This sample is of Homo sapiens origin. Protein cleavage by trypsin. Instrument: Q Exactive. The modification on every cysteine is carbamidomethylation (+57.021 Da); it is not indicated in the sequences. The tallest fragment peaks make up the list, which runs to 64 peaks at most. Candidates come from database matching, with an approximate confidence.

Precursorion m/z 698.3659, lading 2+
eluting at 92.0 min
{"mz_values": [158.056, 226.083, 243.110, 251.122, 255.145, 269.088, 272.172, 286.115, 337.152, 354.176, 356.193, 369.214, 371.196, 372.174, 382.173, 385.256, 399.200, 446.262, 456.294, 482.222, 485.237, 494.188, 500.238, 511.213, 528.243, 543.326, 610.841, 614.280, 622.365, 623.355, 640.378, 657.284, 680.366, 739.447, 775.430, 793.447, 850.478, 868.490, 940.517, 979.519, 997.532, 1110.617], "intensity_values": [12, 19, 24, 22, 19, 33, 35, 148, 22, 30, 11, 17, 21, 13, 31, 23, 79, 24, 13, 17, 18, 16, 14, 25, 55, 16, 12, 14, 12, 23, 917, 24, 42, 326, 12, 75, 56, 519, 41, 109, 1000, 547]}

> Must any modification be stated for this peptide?
Yes, modified as follows: carbamylation on the N-terminus.

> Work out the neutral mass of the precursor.
The value is 1394.717 Da, the product of (m/z − 1.00728) and 2.

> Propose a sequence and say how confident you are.
  [+43.0058]-NQLEEVPSALPR: highly likely

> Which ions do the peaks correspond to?
272.172 -> y2+, 385.256 -> y3+, 456.294 -> y4+, 543.326 -> y5+, 640.378 -> y6+, 739.447 -> y7+, 868.490 -> y8+, 997.532 -> y9+, 1110.617 -> y10+, 158.056 -> b1+, 286.115 -> b2+, 399.200 -> b3+, 528.243 -> b4+, 657.284 -> b5+, 255.145 -> y2-NH3+, 622.365 -> y6-H2O+, 623.355 -> y6-NH3+, 850.478 -> y8-H2O+, 979.519 -> y9-H2O+, 610.841 -> y11-H2O++, 269.088 -> b2-NH3+, 382.173 -> b3-NH3+, 511.213 -> b4-NH3+, 369.214 -> int(PSAL), 371.196 -> int(QLE), 372.174 -> int(LEE), 500.238 -> int(QLEE)

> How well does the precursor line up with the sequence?
Expected m/z 698.3650; deviation +1.3 ppm.